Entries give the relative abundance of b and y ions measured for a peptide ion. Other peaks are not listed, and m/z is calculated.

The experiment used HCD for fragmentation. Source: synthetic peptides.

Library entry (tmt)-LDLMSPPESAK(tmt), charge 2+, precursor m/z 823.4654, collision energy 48
(343.254,15%) b1
(376.276,14%) y1
(447.313,6%) y2
(458.281,100%) b2
(534.345,8%) y3
(571.365,19%) b3
(663.387,2%) y4
(702.406,6%) b4
(760.440,7%) y5
(789.438,1%) b5
(857.493,4%) y6

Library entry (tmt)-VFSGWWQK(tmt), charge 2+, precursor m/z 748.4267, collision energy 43
(329.239,100%) b1
(376.276,57%) y1
(476.307,31%) b2
(504.334,32%) y2
(563.339,20%) b3
(620.361,35%) b4
(690.414,27%) y3
(806.440,23%) b5
(876.493,5%) y4
(933.514,7%) y5
(992.519,7%) b6
(1020.546,6%) y6
(1120.578,2%) b7
(1167.615,4%) y7

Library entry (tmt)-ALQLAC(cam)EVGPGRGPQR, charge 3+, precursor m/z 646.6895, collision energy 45
(175.119,45%) y1
(229.130,1%) y4^2+
(301.207,39%) b1
(303.178,2%) y2
(307.180,1%) y5^2+
(384.217,4%) y7^2+
(400.230,8%) y3
(412.728,5%) y8^2+
(414.291,41%) b2
(457.252,25%) y4
(462.262,12%) y9^2+
(526.783,2%) y10^2+
(542.350,100%) b3
(606.799,2%) y11^2+
(613.353,1%) y5
(642.317,2%) y12^2+
(655.434,45%) b4
(698.859,3%) y13^2+
(726.471,31%) b5
(741.408,1%) b12^2+
(762.889,2%) y14^2+
(767.427,9%) y7
(819.431,3%) y15^2+
(824.449,5%) y8
(882.475,3%) b15^2+
(886.502,10%) b6
(923.517,3%) y9
(1015.544,10%) b7
(1171.634,2%) b9
(1283.627,2%) y12

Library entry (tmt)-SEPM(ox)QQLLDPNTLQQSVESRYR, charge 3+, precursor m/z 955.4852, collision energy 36
(175.119,4%) y1
(291.161,3%) y4^2+
(317.202,4%) b1
(338.182,2%) y2
(446.245,14%) b2
(543.298,1%) b3
(576.791,1%) y9^2+
(581.315,4%) y4
(633.333,1%) y10^2+
(683.857,1%) y11^2+
(690.333,3%) b4
(789.405,100%) y13^2+
(818.392,1%) b5
(896.458,1%) y7
(946.450,2%) b6
(1024.517,2%) y8
(1059.534,2%) b7
(1152.576,2%) y9
(1172.618,1%) b8
(1287.645,8%) b9
(1577.803,4%) y13

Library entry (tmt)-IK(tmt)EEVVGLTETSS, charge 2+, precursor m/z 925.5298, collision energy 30
(193.082,6%) y2
(294.130,10%) y3
(343.254,5%) b1
(423.172,3%) y4
(524.220,6%) y5
(578.871,41%) b6^2+
(607.381,59%) b7^2+
(637.304,1%) y6
(663.924,77%) b8^2+
(694.325,3%) y7
(714.447,66%) b9^2+
(778.969,100%) b10^2+
(793.394,3%) y8
(829.492,75%) b11^2+
(873.008,25%) b12^2+
(958.597,8%) b4
(1057.666,18%) b5
(1156.734,22%) b6
(1213.756,10%) b7
(1326.840,15%) b8
(1427.887,6%) b9
(1507.805,3%) y12
(1556.930,5%) b10